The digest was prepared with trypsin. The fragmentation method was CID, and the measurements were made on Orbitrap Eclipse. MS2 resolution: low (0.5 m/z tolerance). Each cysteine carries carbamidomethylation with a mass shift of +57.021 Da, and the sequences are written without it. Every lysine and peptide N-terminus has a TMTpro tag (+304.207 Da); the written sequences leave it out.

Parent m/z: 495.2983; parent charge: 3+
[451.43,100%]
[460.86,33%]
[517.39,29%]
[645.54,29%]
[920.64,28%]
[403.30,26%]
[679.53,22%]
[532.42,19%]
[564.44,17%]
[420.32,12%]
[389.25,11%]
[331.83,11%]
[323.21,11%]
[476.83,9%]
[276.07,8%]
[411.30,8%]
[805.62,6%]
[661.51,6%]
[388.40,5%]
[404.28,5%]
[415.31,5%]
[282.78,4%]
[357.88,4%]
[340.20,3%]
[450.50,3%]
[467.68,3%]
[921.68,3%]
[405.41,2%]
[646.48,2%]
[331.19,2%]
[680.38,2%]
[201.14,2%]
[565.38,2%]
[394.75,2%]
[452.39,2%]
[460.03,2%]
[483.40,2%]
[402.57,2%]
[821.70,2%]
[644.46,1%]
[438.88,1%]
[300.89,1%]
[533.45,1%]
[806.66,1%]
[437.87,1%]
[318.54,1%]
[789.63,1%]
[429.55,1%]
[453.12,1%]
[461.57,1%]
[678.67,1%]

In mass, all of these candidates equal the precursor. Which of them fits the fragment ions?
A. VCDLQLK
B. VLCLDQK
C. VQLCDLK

C, peptide VQLCDLK. A count of matched b and y ions gives 9 for A, 3 for B and 12 for C.

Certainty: 99%
Fragment assignments:
- y2^2, 282.78
- b3^2, 323.21
- b4^2, 403.30
- y4-18^2, 411.30
- y4^2, 420.32
- y1, 451.43
- y1 iso1, 452.39
- b5^2, 460.86
- y5^2, 476.83
- b6^2, 517.39
- b2, 532.42
- b2 iso1, 533.45
- y2, 564.44
- y2 iso1, 565.38
- b3, 645.54
- b3 iso1, 646.48
- y3-18, 661.51
- y3, 679.53
- y3 iso1, 680.38
- b4, 805.62
- b4 iso1, 806.66
- b5, 920.64
- b5 iso1, 921.68